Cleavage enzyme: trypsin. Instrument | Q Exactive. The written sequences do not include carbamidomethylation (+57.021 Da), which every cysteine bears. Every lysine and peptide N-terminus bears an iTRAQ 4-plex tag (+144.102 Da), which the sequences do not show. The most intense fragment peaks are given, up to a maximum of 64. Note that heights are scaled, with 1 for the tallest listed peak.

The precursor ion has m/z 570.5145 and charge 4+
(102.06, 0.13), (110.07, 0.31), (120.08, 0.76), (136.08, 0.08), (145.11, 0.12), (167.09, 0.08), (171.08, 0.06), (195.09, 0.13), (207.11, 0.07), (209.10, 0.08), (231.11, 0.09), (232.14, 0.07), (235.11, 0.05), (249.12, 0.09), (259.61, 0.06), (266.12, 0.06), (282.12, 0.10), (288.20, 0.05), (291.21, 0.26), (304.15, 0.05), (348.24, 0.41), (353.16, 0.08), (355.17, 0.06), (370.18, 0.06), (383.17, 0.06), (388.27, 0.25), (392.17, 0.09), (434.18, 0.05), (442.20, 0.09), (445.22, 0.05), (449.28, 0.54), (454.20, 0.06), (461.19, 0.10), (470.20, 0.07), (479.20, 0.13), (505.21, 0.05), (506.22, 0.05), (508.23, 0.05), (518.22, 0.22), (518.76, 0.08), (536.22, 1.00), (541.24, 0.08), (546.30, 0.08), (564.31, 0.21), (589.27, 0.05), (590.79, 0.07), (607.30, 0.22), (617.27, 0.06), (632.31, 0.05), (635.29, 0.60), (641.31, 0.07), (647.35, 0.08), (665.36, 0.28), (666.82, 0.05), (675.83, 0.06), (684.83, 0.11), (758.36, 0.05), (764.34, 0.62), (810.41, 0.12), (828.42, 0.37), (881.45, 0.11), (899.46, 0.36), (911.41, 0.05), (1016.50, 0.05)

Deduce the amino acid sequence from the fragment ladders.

From precursor m/z 570.5145 and charge 4+, the neutral mass comes to 2278.029 Da.

Series: y; read from: C-terminus; start: water plus a proton (19.018):
y1 291.21: +272.19 = K(+144.10)
y2 348.24: +57.03 = G
y3 449.28: +101.04 = T
y4 564.31: +115.03 = D
y5 665.36: +101.05 = T
y6 828.42: +163.06 = Y
y7 899.46: +71.04 = A
Taking the last y ion from MH+ leaves 1379.58 = an unresolved gap

From the N-terminus, the b series, with one proton (1.007) as its origin:
b1 232.14: +231.13 = S with the terminal +144.10
b2 392.17: +160.03 = C(+57.02)
b3 479.20: +87.03 = S
b4 536.22: +57.02 = G
b5 635.29: +99.07 = V
b6 764.34: +129.05 = E
b7 911.41: +147.07 = F

b 911.41 plus y 899.46 differs from the neutral mass plus two protons by 469.17 = an unresolved gap

The steps fix SCSGVEF<469.17>AYTDTGK, where a mass stands for residues that they leave open.

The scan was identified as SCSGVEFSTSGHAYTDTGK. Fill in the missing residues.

The gap of 469.17 is STSGH, calculated 469.192.
Total: 2278.042 Da calculated, 2278.029 Da from the precursor.

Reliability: 99%
Fragment ions:
536.22,b4
120.08,imm F
764.34,b6
635.29,b5
449.28,y3
348.24,y2
828.42,y6
899.46,y7
110.07,imm H
665.36,y5
291.21,y1
607.30,a5
518.22,b4-H2O
564.31,y4
479.20,b3
195.09,int GH
102.06,imm E
145.11,whole tag
810.41,y6-H2O
881.45,y7-H2O
684.83,y12++
461.19,b3-H2O
282.12,int SGH
392.17,b2
518.76,y8++
136.08,imm Y
647.35,y5-H2O
209.10,int HA
353.16,int SGHA
546.30,y4-H2O
167.09,int GH-CO
232.14,b1
590.79,y10++
641.31,y11++
207.11,int FS-CO
675.83,y12-H2O++
266.12,int GHA
383.17,int TSGH
911.41,b7
758.36,y13++
235.11,int FS
508.23,a4
632.31,y11-H2O++